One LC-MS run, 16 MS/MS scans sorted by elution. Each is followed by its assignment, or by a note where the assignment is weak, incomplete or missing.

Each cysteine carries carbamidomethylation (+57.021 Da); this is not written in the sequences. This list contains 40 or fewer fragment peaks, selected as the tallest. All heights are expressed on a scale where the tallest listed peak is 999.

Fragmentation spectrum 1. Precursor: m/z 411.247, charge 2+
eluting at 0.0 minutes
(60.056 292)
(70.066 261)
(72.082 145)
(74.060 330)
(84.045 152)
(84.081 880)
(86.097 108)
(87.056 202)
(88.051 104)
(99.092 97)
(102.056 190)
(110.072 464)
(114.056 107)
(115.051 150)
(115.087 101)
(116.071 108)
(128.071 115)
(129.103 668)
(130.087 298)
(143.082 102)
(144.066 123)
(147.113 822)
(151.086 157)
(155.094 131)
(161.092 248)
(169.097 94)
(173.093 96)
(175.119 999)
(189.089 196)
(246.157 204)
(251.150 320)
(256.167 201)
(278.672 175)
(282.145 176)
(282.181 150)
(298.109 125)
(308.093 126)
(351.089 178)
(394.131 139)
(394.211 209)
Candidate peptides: not identified

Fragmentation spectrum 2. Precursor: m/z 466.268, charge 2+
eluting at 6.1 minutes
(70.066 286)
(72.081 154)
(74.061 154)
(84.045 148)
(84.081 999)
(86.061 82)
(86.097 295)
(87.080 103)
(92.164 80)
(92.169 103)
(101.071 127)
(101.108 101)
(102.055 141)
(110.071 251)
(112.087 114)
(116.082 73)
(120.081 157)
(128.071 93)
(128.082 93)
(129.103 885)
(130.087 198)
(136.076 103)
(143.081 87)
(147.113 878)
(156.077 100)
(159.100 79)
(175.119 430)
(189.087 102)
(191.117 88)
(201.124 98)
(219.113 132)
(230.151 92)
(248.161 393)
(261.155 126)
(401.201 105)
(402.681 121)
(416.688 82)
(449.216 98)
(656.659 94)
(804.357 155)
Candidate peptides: no reliable match

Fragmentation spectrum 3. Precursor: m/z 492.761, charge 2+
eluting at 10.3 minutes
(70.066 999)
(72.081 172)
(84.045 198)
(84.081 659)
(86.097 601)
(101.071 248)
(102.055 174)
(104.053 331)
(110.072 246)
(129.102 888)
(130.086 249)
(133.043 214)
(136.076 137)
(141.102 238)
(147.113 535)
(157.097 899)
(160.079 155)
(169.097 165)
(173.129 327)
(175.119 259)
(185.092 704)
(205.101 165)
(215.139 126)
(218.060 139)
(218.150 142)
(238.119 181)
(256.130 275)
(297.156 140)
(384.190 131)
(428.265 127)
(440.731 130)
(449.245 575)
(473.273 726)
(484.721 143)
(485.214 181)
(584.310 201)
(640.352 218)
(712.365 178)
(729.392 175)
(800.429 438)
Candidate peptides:
1) SPAQQPGTAK (prob. 99%)
Assignments:
ion	m/z
y_1	147.113
y_2	218.150
y_5	473.273
y_7	729.392
y_8	800.429
y_9++	449.245
b_2	185.092
b_3	256.130
b_4	384.190
y_1-H2O	129.102
y_1-NH3	130.086
y_6-NH3	584.310
y_7-NH3	712.365
y_9-NH3++	440.731
b_3-H2O	238.119
a_2	157.097
PA-CO internal	141.102
PA internal	169.097
PAQ internal	297.156
imm P	70.066
imm Q-NH3	84.045
imm K-NH3	84.081
imm Q	101.071

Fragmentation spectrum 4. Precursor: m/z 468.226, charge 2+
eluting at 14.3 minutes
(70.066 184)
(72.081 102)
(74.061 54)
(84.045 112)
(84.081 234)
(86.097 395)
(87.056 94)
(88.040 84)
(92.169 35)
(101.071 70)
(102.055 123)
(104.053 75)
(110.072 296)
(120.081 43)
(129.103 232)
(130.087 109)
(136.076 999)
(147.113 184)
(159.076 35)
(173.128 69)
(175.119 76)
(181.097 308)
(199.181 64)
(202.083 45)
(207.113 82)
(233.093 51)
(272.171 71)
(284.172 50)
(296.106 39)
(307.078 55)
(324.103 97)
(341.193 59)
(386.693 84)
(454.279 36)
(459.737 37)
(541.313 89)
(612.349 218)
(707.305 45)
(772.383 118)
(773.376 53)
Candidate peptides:
1) YCASLGHK (prob. 99%)
Assignments:
ion	m/z
y_1	147.113
y_2	284.172
y_3	341.193
y_4	454.279
y_5	541.313
y_6	612.349
y_7	772.383
y_7++	386.693
b_2	324.103
y_1-H2O	129.103
y_1-NH3	130.087
a_2	296.106
AS internal	159.076
imm K-NH3	84.081
imm L/I	86.097
imm H	110.072
imm Y	136.076

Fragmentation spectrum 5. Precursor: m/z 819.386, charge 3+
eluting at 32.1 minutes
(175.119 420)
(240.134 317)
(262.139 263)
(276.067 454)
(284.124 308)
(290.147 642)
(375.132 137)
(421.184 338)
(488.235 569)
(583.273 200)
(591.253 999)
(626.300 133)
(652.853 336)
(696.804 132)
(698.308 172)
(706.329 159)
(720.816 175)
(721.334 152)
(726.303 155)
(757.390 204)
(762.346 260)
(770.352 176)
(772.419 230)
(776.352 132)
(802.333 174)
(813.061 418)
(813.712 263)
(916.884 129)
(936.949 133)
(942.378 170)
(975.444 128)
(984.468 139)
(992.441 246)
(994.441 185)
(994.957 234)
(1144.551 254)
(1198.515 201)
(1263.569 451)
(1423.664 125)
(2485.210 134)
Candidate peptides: unassigned

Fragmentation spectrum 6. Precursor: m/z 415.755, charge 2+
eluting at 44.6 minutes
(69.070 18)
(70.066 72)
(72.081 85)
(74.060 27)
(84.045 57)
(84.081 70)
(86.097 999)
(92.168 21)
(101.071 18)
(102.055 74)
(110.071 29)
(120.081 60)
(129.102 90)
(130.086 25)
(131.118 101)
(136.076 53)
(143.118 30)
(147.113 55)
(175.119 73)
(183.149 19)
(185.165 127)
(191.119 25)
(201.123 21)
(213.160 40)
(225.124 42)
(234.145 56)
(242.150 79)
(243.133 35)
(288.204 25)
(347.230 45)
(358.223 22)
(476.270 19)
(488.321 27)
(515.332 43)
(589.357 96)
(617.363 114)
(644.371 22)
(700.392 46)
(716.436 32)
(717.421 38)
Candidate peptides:
1) LQLELSK (prob. 95%)
Assignments:
ion	m/z
y_1	147.113
y_2	234.145
y_3	347.230
y_4	476.270
y_5	589.357
y_6	717.421
b_2	242.150
y_1-H2O	129.102
y_1-NH3	130.086
y_6-NH3	700.392
b_2-NH3	225.124
LS internal	201.123
LE internal	243.133
imm E-H2O	84.045
imm K-NH3	84.081
imm L/I	86.097
imm Q	101.071
imm E	102.055

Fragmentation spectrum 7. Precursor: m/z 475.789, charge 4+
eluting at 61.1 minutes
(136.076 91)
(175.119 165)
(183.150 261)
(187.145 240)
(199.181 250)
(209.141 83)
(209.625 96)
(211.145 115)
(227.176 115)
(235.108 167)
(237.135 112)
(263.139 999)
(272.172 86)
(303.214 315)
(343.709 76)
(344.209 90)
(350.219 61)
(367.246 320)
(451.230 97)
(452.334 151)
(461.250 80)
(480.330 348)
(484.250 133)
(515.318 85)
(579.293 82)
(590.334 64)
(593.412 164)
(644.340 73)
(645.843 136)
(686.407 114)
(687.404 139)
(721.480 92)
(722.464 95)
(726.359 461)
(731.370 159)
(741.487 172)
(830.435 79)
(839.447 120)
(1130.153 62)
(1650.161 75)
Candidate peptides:
1) RPLILQLVHVSPEDKR (prob. 99%)
Assignments:
ion	m/z
y_1	175.119
y_2	303.214
y_3++	209.625
y_5	644.340
y_6	731.370
y_7	830.435
y_8++	484.250
y_10++	590.334
b_3	367.246
b_4	480.330
b_5	593.412
b_6	721.480
y_11-NH3++	645.843
b_2-NH3	237.135
b_3-NH3	350.219
a_4	452.334

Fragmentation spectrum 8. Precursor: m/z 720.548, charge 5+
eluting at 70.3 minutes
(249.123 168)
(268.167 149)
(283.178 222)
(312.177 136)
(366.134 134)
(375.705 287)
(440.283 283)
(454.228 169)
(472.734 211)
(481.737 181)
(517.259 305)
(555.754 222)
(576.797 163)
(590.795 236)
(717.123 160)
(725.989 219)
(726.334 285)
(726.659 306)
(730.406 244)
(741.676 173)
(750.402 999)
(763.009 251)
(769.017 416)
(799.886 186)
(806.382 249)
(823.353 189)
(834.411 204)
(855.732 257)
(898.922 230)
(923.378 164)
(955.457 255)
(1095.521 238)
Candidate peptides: no peptide assigned

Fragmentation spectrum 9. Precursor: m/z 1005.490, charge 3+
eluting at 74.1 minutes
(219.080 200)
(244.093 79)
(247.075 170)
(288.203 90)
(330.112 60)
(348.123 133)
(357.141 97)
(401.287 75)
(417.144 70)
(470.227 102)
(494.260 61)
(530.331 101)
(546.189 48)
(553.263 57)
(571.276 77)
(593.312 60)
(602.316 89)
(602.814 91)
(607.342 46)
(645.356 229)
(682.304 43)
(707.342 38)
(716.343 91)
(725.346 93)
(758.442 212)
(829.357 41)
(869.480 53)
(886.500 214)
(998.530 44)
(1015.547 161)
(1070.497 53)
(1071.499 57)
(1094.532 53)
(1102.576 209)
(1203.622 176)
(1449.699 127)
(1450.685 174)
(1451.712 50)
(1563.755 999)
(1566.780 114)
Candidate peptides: unknown

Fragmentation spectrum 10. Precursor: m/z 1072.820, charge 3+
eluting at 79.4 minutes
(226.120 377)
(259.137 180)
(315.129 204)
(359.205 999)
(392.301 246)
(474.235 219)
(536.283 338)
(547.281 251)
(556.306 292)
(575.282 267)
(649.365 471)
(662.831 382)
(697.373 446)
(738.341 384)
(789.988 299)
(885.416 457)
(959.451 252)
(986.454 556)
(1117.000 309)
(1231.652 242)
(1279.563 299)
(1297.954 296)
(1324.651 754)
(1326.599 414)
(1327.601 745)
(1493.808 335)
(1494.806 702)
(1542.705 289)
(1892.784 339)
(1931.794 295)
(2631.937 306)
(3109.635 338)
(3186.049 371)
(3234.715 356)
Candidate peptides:
1) AGSAFLNPEGDSSTEAENDPQLTFYTDPSR (prob. 90%)
Assignments:
ion	m/z
y_3	359.205
y_4	474.235
y_5	575.282
y_6	738.341
y_7	885.416
y_8	986.454
y_11	1324.651
y_11++	662.831
b_6	547.281
b_19	1892.784
AEN internal	315.129

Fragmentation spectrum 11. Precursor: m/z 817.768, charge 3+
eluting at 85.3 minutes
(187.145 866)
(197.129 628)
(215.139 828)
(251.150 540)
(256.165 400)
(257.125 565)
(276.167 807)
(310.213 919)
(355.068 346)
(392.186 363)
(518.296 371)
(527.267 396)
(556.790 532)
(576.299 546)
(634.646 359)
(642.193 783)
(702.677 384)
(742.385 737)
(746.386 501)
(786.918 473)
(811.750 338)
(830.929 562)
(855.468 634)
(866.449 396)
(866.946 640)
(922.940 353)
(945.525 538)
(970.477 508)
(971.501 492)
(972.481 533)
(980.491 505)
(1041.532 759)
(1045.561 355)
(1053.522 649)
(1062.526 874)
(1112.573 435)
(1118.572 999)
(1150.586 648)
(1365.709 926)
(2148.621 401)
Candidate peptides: unknown

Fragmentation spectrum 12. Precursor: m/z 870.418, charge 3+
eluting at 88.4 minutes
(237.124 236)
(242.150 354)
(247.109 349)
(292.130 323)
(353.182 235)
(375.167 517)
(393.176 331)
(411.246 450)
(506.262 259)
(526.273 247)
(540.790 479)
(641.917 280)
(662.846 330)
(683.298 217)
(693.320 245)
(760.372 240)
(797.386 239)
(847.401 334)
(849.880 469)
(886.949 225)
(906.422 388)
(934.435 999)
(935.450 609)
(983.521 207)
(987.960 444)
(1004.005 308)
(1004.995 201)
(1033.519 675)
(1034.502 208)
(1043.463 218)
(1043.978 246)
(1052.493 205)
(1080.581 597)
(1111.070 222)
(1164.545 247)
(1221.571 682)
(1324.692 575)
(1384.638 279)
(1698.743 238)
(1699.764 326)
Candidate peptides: unidentified

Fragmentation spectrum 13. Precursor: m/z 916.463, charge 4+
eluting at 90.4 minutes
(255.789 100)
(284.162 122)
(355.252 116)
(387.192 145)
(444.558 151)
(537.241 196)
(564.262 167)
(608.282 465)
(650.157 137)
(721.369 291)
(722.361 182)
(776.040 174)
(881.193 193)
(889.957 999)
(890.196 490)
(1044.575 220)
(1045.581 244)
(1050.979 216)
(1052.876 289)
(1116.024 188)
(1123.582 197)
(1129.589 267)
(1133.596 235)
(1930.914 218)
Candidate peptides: none found

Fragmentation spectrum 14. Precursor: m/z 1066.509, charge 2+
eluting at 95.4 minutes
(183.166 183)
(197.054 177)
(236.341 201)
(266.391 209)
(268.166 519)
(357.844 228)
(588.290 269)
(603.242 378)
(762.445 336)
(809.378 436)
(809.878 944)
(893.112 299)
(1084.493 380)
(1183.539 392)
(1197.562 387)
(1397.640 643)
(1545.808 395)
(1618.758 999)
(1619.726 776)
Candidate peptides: no peptide assigned

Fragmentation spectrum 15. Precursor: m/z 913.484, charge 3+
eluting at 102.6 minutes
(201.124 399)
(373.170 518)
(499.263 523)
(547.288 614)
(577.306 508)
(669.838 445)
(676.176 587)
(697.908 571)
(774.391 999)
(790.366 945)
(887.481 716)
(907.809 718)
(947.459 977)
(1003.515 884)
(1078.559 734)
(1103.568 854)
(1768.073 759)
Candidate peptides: no peptide assigned

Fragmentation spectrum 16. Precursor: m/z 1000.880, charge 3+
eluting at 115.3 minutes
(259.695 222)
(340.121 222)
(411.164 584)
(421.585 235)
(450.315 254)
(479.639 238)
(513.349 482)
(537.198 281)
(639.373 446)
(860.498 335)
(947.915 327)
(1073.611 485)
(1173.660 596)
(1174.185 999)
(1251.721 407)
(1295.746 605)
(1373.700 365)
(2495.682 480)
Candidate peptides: none found

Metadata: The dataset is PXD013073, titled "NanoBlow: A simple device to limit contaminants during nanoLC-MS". The sample was taken from Mus musculus. The sample: material: brain tryptic digest; dose: 100 ng peptide injected. Digested with trypsin. Spectra were recorded on Q Exactive using HCD fragmentation.